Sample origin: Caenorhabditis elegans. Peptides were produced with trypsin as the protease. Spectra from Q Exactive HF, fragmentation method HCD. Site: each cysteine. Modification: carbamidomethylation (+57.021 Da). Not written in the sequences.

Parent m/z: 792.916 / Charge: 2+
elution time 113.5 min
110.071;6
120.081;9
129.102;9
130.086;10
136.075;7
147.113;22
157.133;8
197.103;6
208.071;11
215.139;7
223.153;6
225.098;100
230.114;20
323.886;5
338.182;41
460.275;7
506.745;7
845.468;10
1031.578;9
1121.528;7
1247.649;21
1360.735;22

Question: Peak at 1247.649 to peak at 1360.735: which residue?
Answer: The distance between the peaks is 113.086, which fits the residue mass of leucine or isoleucine (L/I), 113.084.

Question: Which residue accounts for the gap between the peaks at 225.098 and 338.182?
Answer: A difference of 113.084 is observed; it matches leucine or isoleucine (L/I), residue mass 113.084.

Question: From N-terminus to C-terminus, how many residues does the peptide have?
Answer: Length: 15 residues.

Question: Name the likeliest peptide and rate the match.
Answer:
- SHLSESVSNALEALK (confidence 99%)

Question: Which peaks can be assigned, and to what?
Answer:
225.098 → b2
338.182 → b3
1360.735 → y13
147.113 → y1
1247.649 → y12
130.086 → y1-17
845.468 → y8
1031.578 → y10
129.102 → y1-18
460.275 → y4
197.103 → a2
110.071 → H immonium

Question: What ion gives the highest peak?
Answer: Peak at m/z 225.098, assigned b2: the first 2 residues (SH), charge 1+.

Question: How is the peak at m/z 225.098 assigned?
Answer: m/z 225.098 is identified as b2, representing the first 2 residues (SH), charge 1+.

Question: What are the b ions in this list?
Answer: b2 and b3.

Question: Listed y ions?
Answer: y1, y4, y8, y10, y12 and y13.